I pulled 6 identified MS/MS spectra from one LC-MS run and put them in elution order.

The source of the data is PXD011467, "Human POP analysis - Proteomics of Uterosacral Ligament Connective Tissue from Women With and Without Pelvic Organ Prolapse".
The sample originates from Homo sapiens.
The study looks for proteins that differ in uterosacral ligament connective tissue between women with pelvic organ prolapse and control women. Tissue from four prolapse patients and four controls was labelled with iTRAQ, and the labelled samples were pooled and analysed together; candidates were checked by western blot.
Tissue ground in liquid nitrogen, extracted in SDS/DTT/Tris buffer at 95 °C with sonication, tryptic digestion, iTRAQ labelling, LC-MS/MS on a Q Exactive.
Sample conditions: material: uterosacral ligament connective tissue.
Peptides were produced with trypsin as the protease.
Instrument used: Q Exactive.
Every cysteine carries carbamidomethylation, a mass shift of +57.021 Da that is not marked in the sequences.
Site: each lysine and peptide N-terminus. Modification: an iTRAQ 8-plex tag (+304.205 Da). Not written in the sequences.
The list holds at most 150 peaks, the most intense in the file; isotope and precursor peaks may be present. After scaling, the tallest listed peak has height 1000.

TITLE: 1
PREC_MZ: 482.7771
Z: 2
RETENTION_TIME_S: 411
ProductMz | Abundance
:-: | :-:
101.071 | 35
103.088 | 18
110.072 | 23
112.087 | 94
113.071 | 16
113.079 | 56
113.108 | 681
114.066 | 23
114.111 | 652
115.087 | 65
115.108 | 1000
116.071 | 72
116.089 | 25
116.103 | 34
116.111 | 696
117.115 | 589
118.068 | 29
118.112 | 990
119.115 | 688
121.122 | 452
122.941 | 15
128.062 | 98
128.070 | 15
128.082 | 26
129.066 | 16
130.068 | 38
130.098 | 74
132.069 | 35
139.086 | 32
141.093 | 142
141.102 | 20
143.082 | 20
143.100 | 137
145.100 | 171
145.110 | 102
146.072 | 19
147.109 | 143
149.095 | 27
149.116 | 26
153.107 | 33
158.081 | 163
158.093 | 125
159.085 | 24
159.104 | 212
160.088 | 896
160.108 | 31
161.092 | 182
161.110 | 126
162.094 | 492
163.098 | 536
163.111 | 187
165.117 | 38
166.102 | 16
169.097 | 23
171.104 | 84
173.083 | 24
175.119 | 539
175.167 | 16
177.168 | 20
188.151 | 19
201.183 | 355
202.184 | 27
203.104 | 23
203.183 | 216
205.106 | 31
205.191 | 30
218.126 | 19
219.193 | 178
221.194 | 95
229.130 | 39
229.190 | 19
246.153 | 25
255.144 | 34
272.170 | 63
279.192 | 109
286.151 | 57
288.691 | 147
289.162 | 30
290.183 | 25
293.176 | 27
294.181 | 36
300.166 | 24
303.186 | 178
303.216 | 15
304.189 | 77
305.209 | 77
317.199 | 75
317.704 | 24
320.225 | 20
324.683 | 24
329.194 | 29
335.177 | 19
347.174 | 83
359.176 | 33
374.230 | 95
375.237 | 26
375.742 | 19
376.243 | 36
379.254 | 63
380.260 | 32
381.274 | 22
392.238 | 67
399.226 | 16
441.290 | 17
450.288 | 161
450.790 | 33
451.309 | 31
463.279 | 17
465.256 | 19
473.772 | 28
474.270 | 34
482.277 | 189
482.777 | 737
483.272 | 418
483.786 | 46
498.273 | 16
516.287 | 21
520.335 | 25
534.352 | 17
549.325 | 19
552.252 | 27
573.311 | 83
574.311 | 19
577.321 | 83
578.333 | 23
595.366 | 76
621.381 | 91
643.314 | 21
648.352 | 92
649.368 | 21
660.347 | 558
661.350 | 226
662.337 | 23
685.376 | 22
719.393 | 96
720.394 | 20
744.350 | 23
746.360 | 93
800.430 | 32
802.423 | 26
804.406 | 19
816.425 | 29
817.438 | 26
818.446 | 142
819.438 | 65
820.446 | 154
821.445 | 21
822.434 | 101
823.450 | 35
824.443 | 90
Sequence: SGQAAAR
Conf.: 0.90
Monoisotopic mass: 963.5404 Da
Precursor mass error: -0.8 ppm
What each peak is:
* 101.071 = imm. Q
* 112.087 = imm. R-NH3
* 113.108 = reporter ion
* 114.111 = reporter ion
* 115.108 = reporter ion
* 116.103 = reporter ion
* 116.111 = reporter ion
* 117.115 = reporter ion
* 118.112 = reporter ion
* 119.115 = reporter ion
* 121.122 = reporter ion
* 158.093 = y_1-NH3
* 175.119 = y_1
* 229.130 = y_2-NH3
* 246.153 = y_2
* 300.166 = y_3-NH3
* 305.209 = intact tag
* 317.199 = y_3
* 392.238 = b_1
* 473.772 = precursor-H2O 2+
* 474.270 = precursor-NH3 2+
* 482.777 = precursor 2+
* 516.287 = y_5
* 549.325 = a_3
* 573.311 = y_6
* 574.311 = y_6 iso1
* 577.321 = b_3
* 648.352 = b_4
* 719.393 = b_5
* 720.394 = b_5 iso1

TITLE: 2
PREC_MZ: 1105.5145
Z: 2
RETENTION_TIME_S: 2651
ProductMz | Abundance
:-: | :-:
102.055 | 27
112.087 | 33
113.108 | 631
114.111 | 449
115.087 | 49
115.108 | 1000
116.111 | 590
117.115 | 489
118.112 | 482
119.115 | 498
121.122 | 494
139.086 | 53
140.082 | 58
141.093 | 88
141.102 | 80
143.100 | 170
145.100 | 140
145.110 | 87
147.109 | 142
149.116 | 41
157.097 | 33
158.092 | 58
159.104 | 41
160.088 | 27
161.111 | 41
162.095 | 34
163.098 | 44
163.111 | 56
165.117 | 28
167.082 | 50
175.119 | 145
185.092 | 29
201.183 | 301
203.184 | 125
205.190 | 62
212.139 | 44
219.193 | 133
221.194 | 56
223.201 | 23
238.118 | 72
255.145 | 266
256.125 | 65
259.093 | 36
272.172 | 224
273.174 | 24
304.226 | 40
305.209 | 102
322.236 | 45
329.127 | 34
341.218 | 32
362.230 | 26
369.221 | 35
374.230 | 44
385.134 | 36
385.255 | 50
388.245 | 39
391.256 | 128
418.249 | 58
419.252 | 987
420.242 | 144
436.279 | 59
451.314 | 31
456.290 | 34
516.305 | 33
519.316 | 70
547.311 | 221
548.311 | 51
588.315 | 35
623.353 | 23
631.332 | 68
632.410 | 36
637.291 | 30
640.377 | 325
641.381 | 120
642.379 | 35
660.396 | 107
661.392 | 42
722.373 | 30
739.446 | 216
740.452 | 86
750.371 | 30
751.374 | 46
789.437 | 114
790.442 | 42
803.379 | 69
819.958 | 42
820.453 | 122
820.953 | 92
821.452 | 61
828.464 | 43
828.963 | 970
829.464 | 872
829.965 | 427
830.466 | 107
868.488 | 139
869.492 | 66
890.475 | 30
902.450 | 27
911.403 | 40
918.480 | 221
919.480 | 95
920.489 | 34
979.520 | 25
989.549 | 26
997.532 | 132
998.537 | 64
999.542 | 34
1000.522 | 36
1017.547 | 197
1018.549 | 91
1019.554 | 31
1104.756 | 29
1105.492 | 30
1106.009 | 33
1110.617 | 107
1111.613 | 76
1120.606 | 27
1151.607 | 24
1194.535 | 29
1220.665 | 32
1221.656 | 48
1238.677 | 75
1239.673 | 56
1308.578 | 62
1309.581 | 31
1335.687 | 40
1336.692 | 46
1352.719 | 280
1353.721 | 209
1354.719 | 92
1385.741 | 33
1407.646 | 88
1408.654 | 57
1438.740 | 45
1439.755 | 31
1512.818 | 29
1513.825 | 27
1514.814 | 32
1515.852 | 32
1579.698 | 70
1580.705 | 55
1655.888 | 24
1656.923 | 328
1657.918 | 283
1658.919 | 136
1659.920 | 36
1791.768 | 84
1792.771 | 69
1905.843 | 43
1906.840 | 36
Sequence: NPDGDVGGPWCYTTNPR
Conf.: 0.99
Monoisotopic mass: 2209.0165 Da
Precursor mass error: -0.9 ppm
Taxon: Homo sapiens
What each peak is:
* 112.087 = imm. R-NH3
* 113.108 = reporter ion
* 114.111 = reporter ion
* 115.108 = reporter ion
* 116.111 = reporter ion
* 117.115 = reporter ion
* 118.112 = reporter ion
* 119.115 = reporter ion
* 121.122 = reporter ion
* 158.092 = y_1-NH3
* 175.119 = y_1
* 255.145 = y_2-NH3
* 272.172 = y_2
* 273.174 = y_2 iso1
* 385.134 = internal PDGD
* 391.256 = a_1
* 419.252 = b_1
* 516.305 = b_2
* 588.315 = y_5
* 631.332 = b_3
* 751.374 = y_6
* 803.379 = b_5
* 902.450 = b_6
* 911.403 = y_7
* 1194.535 = y_9
* 1308.578 = y_11
* 1309.581 = y_11 iso1
* 1407.646 = y_12
* 1408.654 = y_12 iso1
* 1579.698 = y_14
* 1580.705 = y_14 iso1
* 1791.768 = y_16
* 1792.771 = y_16 iso1

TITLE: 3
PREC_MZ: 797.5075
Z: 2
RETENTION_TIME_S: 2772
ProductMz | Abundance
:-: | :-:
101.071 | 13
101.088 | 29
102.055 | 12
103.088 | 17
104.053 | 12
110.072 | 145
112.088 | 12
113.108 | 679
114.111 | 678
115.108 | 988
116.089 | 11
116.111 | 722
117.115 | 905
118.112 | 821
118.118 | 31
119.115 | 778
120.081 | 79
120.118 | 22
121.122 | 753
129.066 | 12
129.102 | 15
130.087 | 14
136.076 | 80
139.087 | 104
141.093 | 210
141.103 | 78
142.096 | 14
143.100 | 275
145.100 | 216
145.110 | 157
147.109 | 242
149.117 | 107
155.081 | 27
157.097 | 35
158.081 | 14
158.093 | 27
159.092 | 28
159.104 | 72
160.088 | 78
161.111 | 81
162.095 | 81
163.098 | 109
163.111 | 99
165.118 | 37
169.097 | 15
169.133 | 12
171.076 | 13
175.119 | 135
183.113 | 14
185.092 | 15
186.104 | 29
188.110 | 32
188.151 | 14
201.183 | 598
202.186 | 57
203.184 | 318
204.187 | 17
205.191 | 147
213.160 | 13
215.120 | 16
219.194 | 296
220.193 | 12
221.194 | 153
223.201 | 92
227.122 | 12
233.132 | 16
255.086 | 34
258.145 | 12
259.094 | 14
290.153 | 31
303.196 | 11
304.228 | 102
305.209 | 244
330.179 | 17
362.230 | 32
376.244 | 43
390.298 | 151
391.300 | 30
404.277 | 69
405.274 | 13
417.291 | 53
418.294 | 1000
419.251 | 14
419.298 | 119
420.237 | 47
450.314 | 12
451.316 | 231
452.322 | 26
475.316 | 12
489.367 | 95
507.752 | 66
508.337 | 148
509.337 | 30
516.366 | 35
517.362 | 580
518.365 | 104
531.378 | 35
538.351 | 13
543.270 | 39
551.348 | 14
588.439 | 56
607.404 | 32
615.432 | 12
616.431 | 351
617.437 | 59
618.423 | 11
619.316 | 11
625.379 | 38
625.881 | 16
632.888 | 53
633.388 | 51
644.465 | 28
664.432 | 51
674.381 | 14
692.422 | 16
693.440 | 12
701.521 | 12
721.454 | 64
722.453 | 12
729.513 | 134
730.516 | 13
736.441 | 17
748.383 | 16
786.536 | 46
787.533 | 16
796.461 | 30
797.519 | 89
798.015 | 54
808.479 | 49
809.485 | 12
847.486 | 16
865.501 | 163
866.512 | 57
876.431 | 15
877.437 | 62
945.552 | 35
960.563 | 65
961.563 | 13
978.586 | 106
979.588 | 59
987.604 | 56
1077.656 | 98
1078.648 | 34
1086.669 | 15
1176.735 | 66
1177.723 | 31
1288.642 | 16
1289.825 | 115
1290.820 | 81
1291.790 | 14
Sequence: LVVLGSGGVGK
Conf.: 0.99
Monoisotopic mass: 1593.0075 Da
Precursor mass error: -4.4 ppm
What each peak is:
* 113.108 = reporter ion
* 114.111 = reporter ion
* 115.108 = reporter ion
* 116.111 = reporter ion
* 117.115 = reporter ion
* 118.112 = reporter ion
* 118.118 = reporter ion
* 119.115 = reporter ion
* 120.118 = reporter ion
* 121.122 = reporter ion
* 258.145 = internal LGS
* 305.209 = intact tag
* 390.298 = a_1
* 391.300 = a_1 iso1
* 418.294 = b_1
* 419.298 = b_1 iso1
* 451.316 = y_1
* 452.322 = y_1 iso1
* 489.367 = a_2
* 508.337 = y_2
* 509.337 = y_2 iso1
* 517.362 = b_2
* 518.365 = b_2 iso1
* 588.439 = a_3
* 607.404 = y_3
* 616.431 = b_3
* 617.437 = b_3 iso1
* 664.432 = y_4
* 701.521 = a_4
* 721.454 = y_5
* 722.453 = y_5 iso1
* 729.513 = b_4
* 730.516 = b_4 iso1
* 786.536 = b_5
* 787.533 = b_5 iso1
* 808.479 = y_6
* 809.485 = y_6 iso1
* 847.486 = y_7-H2O
* 865.501 = y_7
* 866.512 = y_7 iso1
* 960.563 = y_8-H2O
* 961.563 = y_8-H2O iso1
* 978.586 = y_8
* 979.588 = y_8 iso1
* 987.604 = b_8
* 1077.656 = y_9
* 1086.669 = b_9

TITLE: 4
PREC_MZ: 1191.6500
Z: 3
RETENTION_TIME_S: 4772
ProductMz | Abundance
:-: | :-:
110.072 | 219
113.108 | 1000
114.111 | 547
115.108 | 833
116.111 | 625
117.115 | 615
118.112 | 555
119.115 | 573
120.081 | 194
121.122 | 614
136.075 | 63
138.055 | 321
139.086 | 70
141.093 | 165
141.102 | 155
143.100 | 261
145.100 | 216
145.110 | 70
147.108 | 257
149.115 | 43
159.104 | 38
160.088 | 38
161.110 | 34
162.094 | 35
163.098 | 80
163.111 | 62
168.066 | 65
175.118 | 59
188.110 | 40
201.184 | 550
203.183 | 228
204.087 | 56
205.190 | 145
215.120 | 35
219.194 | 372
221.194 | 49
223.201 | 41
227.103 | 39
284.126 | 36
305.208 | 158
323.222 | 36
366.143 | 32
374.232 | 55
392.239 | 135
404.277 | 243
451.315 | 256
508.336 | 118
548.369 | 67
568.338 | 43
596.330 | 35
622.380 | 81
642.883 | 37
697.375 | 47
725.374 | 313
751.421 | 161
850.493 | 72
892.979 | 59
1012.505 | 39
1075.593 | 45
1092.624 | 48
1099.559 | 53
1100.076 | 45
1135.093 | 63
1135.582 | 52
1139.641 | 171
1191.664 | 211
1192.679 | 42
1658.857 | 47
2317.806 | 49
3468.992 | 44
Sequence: SGFEPASLKEEVGEEAIVELVENGK
Conf.: 0.90
Monoisotopic mass: 3571.9389 Da
Precursor mass error: -3.0 ppm
Taxon: Homo sapiens
What each peak is:
* 113.108 = reporter ion
* 114.111 = reporter ion
* 115.108 = reporter ion
* 116.111 = reporter ion
* 117.115 = reporter ion
* 118.112 = reporter ion
* 119.115 = reporter ion
* 121.122 = reporter ion
* 305.208 = intact tag
* 392.239 = b_1
* 451.315 = y_1
* 508.336 = y_2
* 568.338 = a_3
* 596.330 = b_3
* 622.380 = y_3
* 697.375 = a_4
* 725.374 = b_4
* 751.421 = y_4
* 850.493 = y_5
* 1075.593 = y_7-NH3
* 1092.624 = y_7
* 1099.559 = b_15 2+
* 1135.093 = b_16 2+

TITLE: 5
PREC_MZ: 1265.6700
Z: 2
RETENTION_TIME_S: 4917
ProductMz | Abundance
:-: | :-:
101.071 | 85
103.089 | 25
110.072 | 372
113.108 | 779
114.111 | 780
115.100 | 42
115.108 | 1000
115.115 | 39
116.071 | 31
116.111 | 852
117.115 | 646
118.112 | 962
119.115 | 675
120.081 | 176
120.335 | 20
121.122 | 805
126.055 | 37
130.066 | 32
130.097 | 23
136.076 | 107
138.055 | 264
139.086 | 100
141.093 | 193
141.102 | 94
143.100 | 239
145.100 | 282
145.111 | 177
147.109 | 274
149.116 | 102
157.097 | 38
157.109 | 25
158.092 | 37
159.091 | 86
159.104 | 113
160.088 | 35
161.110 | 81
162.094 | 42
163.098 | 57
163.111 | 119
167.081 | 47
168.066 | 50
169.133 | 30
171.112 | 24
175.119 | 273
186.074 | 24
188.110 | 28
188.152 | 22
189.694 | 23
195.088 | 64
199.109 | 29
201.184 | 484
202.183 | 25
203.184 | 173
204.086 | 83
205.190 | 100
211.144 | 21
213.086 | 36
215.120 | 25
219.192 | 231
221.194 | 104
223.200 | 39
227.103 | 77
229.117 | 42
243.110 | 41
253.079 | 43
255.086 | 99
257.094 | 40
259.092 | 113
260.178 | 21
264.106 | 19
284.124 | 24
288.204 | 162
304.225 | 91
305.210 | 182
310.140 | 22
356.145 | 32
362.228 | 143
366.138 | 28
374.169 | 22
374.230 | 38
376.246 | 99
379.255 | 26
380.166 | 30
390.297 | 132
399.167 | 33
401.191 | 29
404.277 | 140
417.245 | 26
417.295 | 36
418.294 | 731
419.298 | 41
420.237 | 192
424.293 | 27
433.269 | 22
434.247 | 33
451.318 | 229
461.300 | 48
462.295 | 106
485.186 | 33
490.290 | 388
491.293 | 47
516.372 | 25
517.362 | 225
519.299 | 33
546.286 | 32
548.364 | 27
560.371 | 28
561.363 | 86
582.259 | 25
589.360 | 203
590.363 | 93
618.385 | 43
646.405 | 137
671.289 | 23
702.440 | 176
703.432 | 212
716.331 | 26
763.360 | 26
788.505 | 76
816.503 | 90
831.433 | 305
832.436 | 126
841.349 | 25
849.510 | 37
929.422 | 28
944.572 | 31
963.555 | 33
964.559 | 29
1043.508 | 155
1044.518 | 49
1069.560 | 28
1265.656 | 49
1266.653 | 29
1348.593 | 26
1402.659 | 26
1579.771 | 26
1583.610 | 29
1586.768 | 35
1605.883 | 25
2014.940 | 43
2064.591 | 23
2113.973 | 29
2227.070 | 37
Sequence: LVEGLQGQTWAPDWVEELR
Conf.: 0.99
Monoisotopic mass: 2529.3170 Da
Precursor mass error: +3.3 ppm
Taxon: Homo sapiens
What each peak is:
* 101.071 = imm. Q
* 113.108 = reporter ion
* 114.111 = reporter ion
* 115.108 = reporter ion
* 115.115 = reporter ion
* 116.111 = reporter ion
* 117.115 = reporter ion
* 118.112 = reporter ion
* 119.115 = reporter ion
* 121.122 = reporter ion
* 157.109 = y_1-H2O
* 158.092 = y_1-NH3
* 159.091 = imm. W
* 175.119 = y_1
* 284.124 = internal APD
* 288.204 = y_2
* 305.210 = intact tag
* 390.297 = a_1
* 399.167 = internal PDW
* 417.245 = y_3
* 418.294 = b_1
* 419.298 = b_1 iso1
* 517.362 = b_2
* 546.286 = y_4
* 646.405 = b_3
* 703.432 = b_4
* 816.503 = b_5
* 831.433 = y_6
* 832.436 = y_6 iso1
* 929.422 = y_7-NH3
* 944.572 = b_6
* 1043.508 = y_8
* 1044.518 = y_8 iso1
* 1265.656 = precursor 2+
* 1586.768 = y_13

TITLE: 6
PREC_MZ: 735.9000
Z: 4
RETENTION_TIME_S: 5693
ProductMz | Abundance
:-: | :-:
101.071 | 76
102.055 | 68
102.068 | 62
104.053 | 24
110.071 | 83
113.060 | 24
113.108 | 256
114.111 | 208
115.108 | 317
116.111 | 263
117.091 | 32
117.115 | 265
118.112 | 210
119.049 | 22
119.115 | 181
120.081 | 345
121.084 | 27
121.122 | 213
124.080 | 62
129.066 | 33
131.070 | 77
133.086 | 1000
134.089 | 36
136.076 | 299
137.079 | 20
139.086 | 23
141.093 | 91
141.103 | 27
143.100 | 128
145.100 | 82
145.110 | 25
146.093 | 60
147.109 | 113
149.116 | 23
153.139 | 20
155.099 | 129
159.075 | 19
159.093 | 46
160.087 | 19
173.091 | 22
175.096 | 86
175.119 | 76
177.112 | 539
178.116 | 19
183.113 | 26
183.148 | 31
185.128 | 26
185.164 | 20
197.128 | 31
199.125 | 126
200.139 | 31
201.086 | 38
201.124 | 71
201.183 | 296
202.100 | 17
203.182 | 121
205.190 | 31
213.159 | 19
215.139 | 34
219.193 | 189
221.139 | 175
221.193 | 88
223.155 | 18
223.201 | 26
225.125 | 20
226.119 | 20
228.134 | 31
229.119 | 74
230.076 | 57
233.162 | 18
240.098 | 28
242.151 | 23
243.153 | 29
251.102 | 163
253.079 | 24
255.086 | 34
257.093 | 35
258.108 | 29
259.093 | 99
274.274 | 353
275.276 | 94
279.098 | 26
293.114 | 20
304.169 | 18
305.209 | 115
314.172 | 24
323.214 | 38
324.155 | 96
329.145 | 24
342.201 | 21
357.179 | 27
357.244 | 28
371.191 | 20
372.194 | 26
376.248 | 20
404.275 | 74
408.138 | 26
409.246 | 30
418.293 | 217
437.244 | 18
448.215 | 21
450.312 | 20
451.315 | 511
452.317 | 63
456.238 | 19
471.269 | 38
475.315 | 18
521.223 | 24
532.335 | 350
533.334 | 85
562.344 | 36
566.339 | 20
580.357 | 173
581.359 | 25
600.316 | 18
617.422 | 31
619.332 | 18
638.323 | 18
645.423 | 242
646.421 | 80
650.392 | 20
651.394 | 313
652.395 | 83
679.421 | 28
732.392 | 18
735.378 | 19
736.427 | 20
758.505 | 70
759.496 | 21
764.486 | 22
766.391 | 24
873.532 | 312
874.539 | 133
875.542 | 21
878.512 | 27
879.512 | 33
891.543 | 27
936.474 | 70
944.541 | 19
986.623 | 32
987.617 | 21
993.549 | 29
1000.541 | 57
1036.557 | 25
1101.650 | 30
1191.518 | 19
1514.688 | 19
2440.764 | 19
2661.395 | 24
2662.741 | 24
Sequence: LNLLDLDYELAEQLDNIAEK
Conf.: 0.99
Monoisotopic mass: 2939.5953 Da
Precursor mass error: -8.3 ppm
Taxon: Homo sapiens
What each peak is:
* 101.071 = imm. Q
* 102.055 = imm. E
* 113.108 = reporter ion
* 114.111 = reporter ion
* 115.108 = reporter ion
* 116.111 = reporter ion
* 117.115 = reporter ion
* 118.112 = reporter ion
* 119.115 = reporter ion
* 121.122 = reporter ion
* 136.076 = imm. Y
* 137.079 = imm. Y iso1
* 305.209 = intact tag
* 314.172 = internal ELA
* 329.145 = internal AEQ
* 342.201 = internal LLD
* 357.179 = internal QLD
* 371.191 = internal EQL
* 408.138 = internal DYE
* 418.293 = b_1
* 451.315 = y_1
* 452.317 = y_1 iso1
* 521.223 = internal LDYE
* 532.335 = b_2
* 533.334 = b_2 iso1
* 562.344 = y_2-H2O
* 580.357 = y_2
* 581.359 = y_2 iso1
* 617.422 = a_3
* 645.423 = b_3
* 646.421 = b_3 iso1
* 651.394 = y_3
* 652.395 = y_3 iso1
* 758.505 = b_4
* 764.486 = y_4
* 873.532 = b_5
* 874.539 = b_5 iso1
* 875.542 = b_5 iso2
* 878.512 = y_5
* 986.623 = b_6
* 993.549 = y_6
* 1101.650 = b_7